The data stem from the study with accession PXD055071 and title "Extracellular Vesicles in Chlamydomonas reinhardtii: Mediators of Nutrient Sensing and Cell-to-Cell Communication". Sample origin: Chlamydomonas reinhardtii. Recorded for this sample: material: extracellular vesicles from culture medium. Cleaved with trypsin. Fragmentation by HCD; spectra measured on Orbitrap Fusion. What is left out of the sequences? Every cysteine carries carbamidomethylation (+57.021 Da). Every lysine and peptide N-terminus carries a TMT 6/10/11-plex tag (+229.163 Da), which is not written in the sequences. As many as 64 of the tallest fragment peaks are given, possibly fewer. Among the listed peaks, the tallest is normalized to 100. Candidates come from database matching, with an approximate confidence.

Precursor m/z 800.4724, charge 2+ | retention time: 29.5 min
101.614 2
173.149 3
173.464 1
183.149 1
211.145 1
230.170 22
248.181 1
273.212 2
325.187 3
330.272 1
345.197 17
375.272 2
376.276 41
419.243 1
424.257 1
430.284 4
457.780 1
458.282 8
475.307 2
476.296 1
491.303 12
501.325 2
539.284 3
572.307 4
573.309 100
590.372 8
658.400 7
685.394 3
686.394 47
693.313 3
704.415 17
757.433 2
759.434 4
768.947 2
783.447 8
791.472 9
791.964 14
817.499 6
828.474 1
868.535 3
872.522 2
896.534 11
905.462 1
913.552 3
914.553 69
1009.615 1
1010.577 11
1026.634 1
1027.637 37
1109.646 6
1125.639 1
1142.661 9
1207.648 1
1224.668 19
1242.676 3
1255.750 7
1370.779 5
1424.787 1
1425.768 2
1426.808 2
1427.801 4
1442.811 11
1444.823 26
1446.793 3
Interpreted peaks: 573.309 [b3] | 914.553 [y6] | 686.394 [b4] | 376.276 [y1] | 1027.637 [y7] | 230.170 [whole tag] | 1224.668 [b9] | 345.197 [b1] | 704.415 [y4] | 791.964 [p-NH3 2+] | 491.303 [y2] | 1010.577 [b7] | 896.534 [b6] | 1142.661 [y8] | 791.472 [p-H2O 2+] | 590.372 [y3] | 458.282 [b2] | 783.447 [b5] | 1255.750 [y9] | 658.400 [a4] | 1109.646 [b8] | 817.499 [y5] | 430.284 [a2] | 868.535 [a6] | 539.284 [internal PINVD] | 325.187 [internal PIN] | 424.257 [internal PINV] | 211.145 [internal LP] | 183.149 [internal LP-CO] | 1125.639 [y8-NH3] | 457.780 [y6 2+] | 1207.648 [b9-NH3]
Ranking: {"DLDLPINVDK": "high"}
Modified residues: only the fixed ones
Molecular formula: C66[13C]8H124N14[15N]2O22
Matched intensity: 83%
Bonds covered: 9 of 9
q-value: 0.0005
Source protein: Uncharacterized protein (CHLRE_06g278212v5, A0A2K3DP61)
Location: 1197-1206
Taxon: Chlamydomonas reinhardtii